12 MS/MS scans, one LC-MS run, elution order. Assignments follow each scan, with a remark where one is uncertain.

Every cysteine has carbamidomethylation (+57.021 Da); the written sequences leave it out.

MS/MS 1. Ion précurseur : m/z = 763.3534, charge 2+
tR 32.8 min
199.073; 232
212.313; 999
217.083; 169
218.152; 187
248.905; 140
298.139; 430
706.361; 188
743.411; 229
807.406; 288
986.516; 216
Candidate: DTVCSGVTGAM[+15.9949]NVAK (probable, 90%)
From protein: Perilipin-4 (PLIN4, Q96Q06) | Order not fixed by the main ion series: D1-T2, V3-V7, G9-V13, A14-K15
Matched peaks:
199.073; 232 (b2-H2O)
212.313; 999 (?)
217.083; 169 (b2)
218.152; 187 (y2)
248.905; 140 (?)
298.139; 430 (b3-H2O)
706.361; 188 (y7)
743.411; 229 (?)
807.406; 288 (y8)
986.516; 216 (?)

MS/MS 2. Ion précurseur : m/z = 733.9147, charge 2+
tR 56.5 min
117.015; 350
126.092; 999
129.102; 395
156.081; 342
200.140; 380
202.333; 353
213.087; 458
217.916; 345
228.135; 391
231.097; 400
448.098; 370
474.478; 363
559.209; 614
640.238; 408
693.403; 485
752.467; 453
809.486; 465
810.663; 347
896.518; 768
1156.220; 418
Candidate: ETLNISGPPLK[+42.0106]AGK (favoured, 80%) / ETLNISGPPLKAGK[+42.0106] (outside chance, 10%)
From protein: Cytosol aminopeptidase (LAP3, P28838)
Matched peaks, assuming the first:
117.015; 350 (?)
126.092; 999 (imm K(ac)-NH3)
129.102; 395 (y1-H2O)
156.081; 342 (?)
200.140; 380 (?)
202.333; 353 (?)
213.087; 458 (b2-H2O)
217.916; 345 (?)
228.135; 391 (?)
231.097; 400 (b2)
448.098; 370 (?)
474.478; 363 (?)
559.209; 614 (?)
640.238; 408 (?)
693.403; 485 (?)
752.467; 453 (y7)
809.486; 465 (y8)
810.663; 347 (?)
896.518; 768 (y9)
1156.220; 418 (?)

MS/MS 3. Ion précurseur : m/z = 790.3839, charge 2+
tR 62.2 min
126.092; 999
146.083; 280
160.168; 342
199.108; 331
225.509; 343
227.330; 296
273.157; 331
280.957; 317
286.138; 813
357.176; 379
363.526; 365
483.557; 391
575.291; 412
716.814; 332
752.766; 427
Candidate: DK[+42.0106]ADFCIIHYAGK (probable, 90%)
Order not fixed by the main ion series: D1-K2, D4-I8, H9-K13
Matched peaks:
126.092; 999 (imm K(ac)-NH3)
146.083; 280 (?)
160.168; 342 (?)
199.108; 331 (?)
225.509; 343 (?)
227.330; 296 (?)
273.157; 331 (?)
280.957; 317 (?)
286.138; 813 (b2)
357.176; 379 (b3)
363.526; 365 (?)
483.557; 391 (?)
575.291; 412 (y5)
716.814; 332 (?)
752.766; 427 (?)

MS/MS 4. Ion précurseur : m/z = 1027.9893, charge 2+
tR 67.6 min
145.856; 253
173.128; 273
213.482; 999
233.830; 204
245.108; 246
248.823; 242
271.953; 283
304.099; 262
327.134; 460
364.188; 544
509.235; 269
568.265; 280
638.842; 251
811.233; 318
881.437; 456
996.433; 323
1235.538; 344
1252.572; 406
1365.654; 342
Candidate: SLYYYIQQDTK[+42.0106]GDYQK (favoured, 65%) / SLYYYIQQDTKGDYQK[+42.0106] (outside chance, 25%)
Matched peaks, assuming the first:
145.856; 253 (?)
173.128; 273 (a2)
213.482; 999 (?)
233.830; 204 (?)
245.108; 246 (?)
248.823; 242 (?)
271.953; 283 (?)
304.099; 262 (?)
327.134; 460 (?)
364.188; 544 (b3)
509.235; 269 (b4-H2O)
568.265; 280 (?)
638.842; 251 (?)
811.233; 318 (?)
881.437; 456 (y7)
996.433; 323 (?)
1235.538; 344 (y10-NH3)
1252.572; 406 (y10)
1365.654; 342 (y11)

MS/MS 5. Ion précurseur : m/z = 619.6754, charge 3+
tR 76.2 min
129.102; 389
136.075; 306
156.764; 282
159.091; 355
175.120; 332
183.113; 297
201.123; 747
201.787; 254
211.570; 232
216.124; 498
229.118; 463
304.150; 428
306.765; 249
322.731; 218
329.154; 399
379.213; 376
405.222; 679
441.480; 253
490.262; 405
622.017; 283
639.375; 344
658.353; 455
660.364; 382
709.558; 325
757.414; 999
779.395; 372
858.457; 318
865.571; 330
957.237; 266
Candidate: EVPNYK[+42.0106]LITPAVVSER (probable, 85%)
From protein: Small ribosomal subunit protein eS25 (RPS25, P62851) | Order not fixed by the main ion series: E1-V2, P3-I8, A11-V12, V13-E15
Matched peaks:
129.102; 389 (?)
136.075; 306 (imm Y)
156.764; 282 (?)
159.091; 355 (?)
175.120; 332 (y1)
183.113; 297 (?)
201.123; 747 (a2)
201.787; 254 (?)
211.570; 232 (?)
216.124; 498 (?)
229.118; 463 (b2)
304.150; 428 (?)
306.765; 249 (?)
322.731; 218 (?)
329.154; 399 (?)
379.213; 376 (y7(2+))
405.222; 679 (?)
441.480; 253 (?)
490.262; 405 (y4)
622.017; 283 (?)
639.375; 344 (?)
658.353; 455 (PNYK[+42.0106]L internal)
660.364; 382 (y6)
709.558; 325 (?)
757.414; 999 (y7)
779.395; 372 (?)
858.457; 318 (y8)
865.571; 330 (?)
957.237; 266 (?)

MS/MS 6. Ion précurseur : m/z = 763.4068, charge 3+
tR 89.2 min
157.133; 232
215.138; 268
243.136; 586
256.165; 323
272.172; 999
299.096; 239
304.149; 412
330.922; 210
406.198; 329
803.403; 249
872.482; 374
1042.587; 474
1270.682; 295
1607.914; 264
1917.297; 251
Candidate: AALEYLEDIDLK[+42.0106]TLEKEPR (probable, 90%)
From protein: Peroxiredoxin-like 2A (PRXL2A, Q9BRX8) | Order not fixed by the main ion series: A1-L3, E4-L11, T13-E17, P18-R19
Matched peaks:
157.133; 232 (?)
215.138; 268 (TL internal)
243.136; 586 (LE internal)
256.165; 323 (b3)
272.172; 999 (y2)
299.096; 239 (?)
304.149; 412 (?)
330.922; 210 (?)
406.198; 329 (LEY internal)
803.403; 249 (?)
872.482; 374 (y7)
1042.587; 474 (y8)
1270.682; 295 (?)
1607.914; 264 (?)
1917.297; 251 (?)

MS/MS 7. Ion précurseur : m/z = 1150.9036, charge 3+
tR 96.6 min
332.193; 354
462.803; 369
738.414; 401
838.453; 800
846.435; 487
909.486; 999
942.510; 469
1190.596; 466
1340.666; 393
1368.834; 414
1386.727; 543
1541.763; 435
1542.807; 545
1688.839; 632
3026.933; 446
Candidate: IKWGDAGAEYVVESTGVFTTMEK[+42.0106]AGAHLQGGAK (uncertain, 60%)
Matched peaks:
332.193; 354 (y4)
462.803; 369 (?)
738.414; 401 (?)
838.453; 800 (y9)
846.435; 487 (?)
909.486; 999 (y10)
942.510; 469 (?)
1190.596; 466 (b11)
1340.666; 393 (?)
1368.834; 414 (?)
1386.727; 543 (?)
1541.763; 435 (y15)
1542.807; 545 (?)
1688.839; 632 (y16)
3026.933; 446 (?)

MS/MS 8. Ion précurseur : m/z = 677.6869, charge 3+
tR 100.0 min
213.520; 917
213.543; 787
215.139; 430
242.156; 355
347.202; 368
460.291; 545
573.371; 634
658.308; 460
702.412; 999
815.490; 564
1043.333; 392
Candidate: AMEGAGTDEK[+42.0106]ALIEILATR (favoured, 80%) / [+42.0106]-AMEGAGTDEKALIEILATR (outside chance, 5%)
From protein: Annexin A6 (ANXA6, P08133)
Matched peaks, assuming the first:
213.520; 917 (?)
213.543; 787 (?)
215.139; 430 (?)
242.156; 355 (?)
347.202; 368 (y3)
460.291; 545 (y4)
573.371; 634 (y5)
658.308; 460 (?)
702.412; 999 (y6)
815.490; 564 (y7)
1043.333; 392 (?)

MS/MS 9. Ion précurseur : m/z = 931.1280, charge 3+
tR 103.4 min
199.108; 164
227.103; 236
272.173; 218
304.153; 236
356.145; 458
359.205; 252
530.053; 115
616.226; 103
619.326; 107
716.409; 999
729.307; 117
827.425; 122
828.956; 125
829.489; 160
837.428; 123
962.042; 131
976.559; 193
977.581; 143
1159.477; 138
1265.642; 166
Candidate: AVPEEMELAKEEK[+42.0106]CEFLPFLSPR (uncertain, 55%) / AVPEEMELAK[+42.0106]EEKCEFLPFLSPR (outside chance, 30%)
From protein: Dihydropyrimidine dehydrogenase [NADP(+)] (DPYD, Q12882)
Matched peaks, assuming the first:
199.108; 164 (PE-CO internal)
227.103; 236 (PE internal)
272.173; 218 (y2)
304.153; 236 (?)
356.145; 458 (PEE internal)
359.205; 252 (y3)
530.053; 115 (?)
616.226; 103 (PEEME internal)
619.326; 107 (?)
716.409; 999 (y6)
729.307; 117 (?)
827.425; 122 (?)
828.956; 125 (?)
829.489; 160 (y7)
837.428; 123 (?)
962.042; 131 (?)
976.559; 193 (y8)
977.581; 143 (?)
1159.477; 138 (?)
1265.642; 166 (y10)

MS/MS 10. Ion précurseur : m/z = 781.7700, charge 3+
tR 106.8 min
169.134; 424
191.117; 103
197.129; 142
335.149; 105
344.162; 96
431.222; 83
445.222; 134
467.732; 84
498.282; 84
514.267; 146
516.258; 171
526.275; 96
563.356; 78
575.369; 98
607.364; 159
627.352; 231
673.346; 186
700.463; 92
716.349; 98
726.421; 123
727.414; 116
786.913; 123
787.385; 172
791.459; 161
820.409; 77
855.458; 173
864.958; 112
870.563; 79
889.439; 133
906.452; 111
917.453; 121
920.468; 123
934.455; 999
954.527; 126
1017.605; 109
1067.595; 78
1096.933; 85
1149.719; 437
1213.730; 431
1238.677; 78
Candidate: FAGLHFFNPVPVM[+15.9949]K[+42.0106]LVEVIK (probable, 85%)
From protein: Hydroxyacyl-coenzyme A dehydrogenase, mitochondrial (HADH, Q16836) | Order not fixed by the main ion series: F1-H5, P11-V12, L15-K20
Matched peaks:
169.134; 424 (?)
191.117; 103 (a2)
197.129; 142 (?)
335.149; 105 (?)
344.162; 96 (PVM[+15.9949] internal)
431.222; 83 (?)
445.222; 134 (?)
467.732; 84 (b8(2+))
498.282; 84 (a5)
514.267; 146 (PVM[+15.9949]K[+42.0106] internal)
516.258; 171 (b9(2+))
526.275; 96 (b5)
563.356; 78 (?)
575.369; 98 (y10-CH4SO(2+))
607.364; 159 (y10(2+))
627.352; 231 (PVM[+15.9949]K[+42.0106]L internal)
673.346; 186 (b6)
700.463; 92 (y6)
716.349; 98 (?)
726.421; 123 (PVM[+15.9949]K[+42.0106]LV internal)
727.414; 116 (?)
786.913; 123 (?)
787.385; 172 (?)
791.459; 161 (?)
820.409; 77 (b7)
855.458; 173 (?)
864.958; 112 (?)
870.563; 79 (y7)
889.439; 133 (?)
906.452; 111 (?)
917.453; 121 (?)
920.468; 123 (?)
934.455; 999 (b8)
954.527; 126 (?)
1017.605; 109 (y8)
1067.595; 78 (?)
1096.933; 85 (?)
1149.719; 437 (y10-CH4SO)
1213.730; 431 (y10)
1238.677; 78 (?)

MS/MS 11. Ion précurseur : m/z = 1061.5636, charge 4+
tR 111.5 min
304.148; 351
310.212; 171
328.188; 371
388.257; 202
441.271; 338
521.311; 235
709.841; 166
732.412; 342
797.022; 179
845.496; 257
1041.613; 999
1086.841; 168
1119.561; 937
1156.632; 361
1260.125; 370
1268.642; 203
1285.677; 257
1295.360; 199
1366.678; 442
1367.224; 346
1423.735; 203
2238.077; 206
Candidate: DIVLVAYSALGSHREEPWVDPNSPVLLEDPVLCALAK[+42.0106]K (probable, 90%)
Order not fixed by the main ion series: D1-V3, V5-D20, P21-S23, P24-V25, P30-V31, C33-L35, A36-K38
Matched peaks:
304.148; 351 (?)
310.212; 171 (PVL internal)
328.188; 371 (b3)
388.257; 202 (y3)
441.271; 338 (b4)
521.311; 235 (y9(2+))
709.841; 166 (?)
732.412; 342 (y6)
797.022; 179 (?)
845.496; 257 (y7)
1041.613; 999 (y9)
1086.841; 168 (?)
1119.561; 937 (b20(2+))
1156.632; 361 (y10)
1260.125; 370 (b23-NH3(2+))
1268.642; 203 (b23(2+))
1285.677; 257 (y11)
1295.360; 199 (?)
1366.678; 442 (b25(2+))
1367.224; 346 (?)
1423.735; 203 (?)
2238.077; 206 (b20)

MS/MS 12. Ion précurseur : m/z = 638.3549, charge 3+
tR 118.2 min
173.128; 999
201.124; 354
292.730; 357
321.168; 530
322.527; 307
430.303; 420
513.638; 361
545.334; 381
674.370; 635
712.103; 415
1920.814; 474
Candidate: SLADELALVDVLEDK[+42.0106]LK (uncertain, 55%) / SLADELALVDVLEDKLK[+42.0106] (outside chance, 30%)
From protein: L-lactate dehydrogenase B chain (LDHB, P07195)
Matched peaks, assuming the first:
173.128; 999 (a2)
201.124; 354 (b2)
292.730; 357 (?)
321.168; 530 (?)
322.527; 307 (?)
430.303; 420 (y3)
513.638; 361 (?)
545.334; 381 (y4)
674.370; 635 (y5)
712.103; 415 (?)
1920.814; 474 (?)

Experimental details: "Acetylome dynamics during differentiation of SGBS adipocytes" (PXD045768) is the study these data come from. The specimen is from Homo sapiens. Peptides were generated by digestion with trypsin. Tandem mass spectra were obtained on Q Exactive HF.